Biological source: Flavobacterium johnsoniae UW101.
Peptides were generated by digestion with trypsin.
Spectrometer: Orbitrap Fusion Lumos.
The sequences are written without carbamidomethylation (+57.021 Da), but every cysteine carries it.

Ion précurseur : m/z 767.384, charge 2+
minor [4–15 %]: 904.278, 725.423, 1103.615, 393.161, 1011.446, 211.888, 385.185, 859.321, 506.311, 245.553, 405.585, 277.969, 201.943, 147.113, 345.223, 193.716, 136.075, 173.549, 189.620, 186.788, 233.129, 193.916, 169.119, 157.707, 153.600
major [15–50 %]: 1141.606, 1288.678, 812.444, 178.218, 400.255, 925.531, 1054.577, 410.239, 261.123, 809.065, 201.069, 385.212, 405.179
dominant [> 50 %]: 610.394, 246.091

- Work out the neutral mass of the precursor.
  1532.753 Da, where the mass equals 2 times (m/z − 1.00728).

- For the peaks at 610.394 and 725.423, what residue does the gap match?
  Measured gap 115.029 versus residue mass 115.027: a match to aspartate (D).

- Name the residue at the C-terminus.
  K = lysine.

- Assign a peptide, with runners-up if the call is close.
  MNFSELSDPLGPVK
Confidence: 99%
Runners-up: n/a

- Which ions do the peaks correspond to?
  {"147.11": "y1", "400.26": "y4", "610.39": "y6", "725.42": "y7", "812.44": "y8", "925.53": "y9", "1054.58": "y10", "1141.61": "y11", "1288.68": "y12", "246.09": "b2", "393.16": "b3"}

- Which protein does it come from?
  VWFA domain-containing protein (Fjoh_2058, A5FI82), residues 1652 to 1665.

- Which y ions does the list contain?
  y1, y4, y6, y7, y8, y9, y10, y11 and y12.

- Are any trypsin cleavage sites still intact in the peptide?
  None were missed.

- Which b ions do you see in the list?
  b2 and b3.